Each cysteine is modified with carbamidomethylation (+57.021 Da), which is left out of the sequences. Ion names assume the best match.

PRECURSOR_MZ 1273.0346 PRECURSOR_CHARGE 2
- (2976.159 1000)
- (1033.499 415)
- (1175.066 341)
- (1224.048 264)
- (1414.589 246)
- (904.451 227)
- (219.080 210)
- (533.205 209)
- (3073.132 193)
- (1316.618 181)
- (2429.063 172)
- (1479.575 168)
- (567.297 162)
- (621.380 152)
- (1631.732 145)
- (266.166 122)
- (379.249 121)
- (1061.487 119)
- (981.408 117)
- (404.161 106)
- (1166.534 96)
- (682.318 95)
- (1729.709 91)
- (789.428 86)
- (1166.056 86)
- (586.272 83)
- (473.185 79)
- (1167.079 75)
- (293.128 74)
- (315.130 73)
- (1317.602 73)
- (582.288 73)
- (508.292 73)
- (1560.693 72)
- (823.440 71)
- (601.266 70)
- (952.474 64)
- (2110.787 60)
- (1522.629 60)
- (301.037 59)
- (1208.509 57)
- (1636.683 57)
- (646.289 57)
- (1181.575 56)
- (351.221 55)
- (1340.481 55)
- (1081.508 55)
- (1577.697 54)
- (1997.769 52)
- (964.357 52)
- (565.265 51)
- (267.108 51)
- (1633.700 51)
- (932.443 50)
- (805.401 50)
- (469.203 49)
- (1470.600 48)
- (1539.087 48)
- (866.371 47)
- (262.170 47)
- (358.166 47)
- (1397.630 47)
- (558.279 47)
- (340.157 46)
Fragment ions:
266.166: y_2
379.249: y_3
508.292: y_4
621.380: y_5
823.440: y_7
952.474: y_8
1081.508: y_9
358.166: b_3
473.185: b_4
586.272: b_5
789.428: b_7
904.451: b_8
1033.499: b_9
1414.589: y_12-H3PO4
1729.709: y_15-H3PO4
558.279: a_5
1224.048: parent-H3PO4 2+
Peptide: VEEDLK(+4)ADEPS(ph)S(ph)EESDLEIDK(+4)
Certainty: almost certain
Error: +0.5 ppm
Bond coverage: 13 of 20
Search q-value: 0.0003

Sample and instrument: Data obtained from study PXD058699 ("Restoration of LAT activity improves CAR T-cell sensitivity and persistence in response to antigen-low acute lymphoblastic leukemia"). The sample comes from Homo sapiens. Digestion of the proteins employed trypsin. Instrument of acquisition: Q Exactive HF-X. Where isotope peaks gave a fragment's charge, it was converted to its singly charged m/z.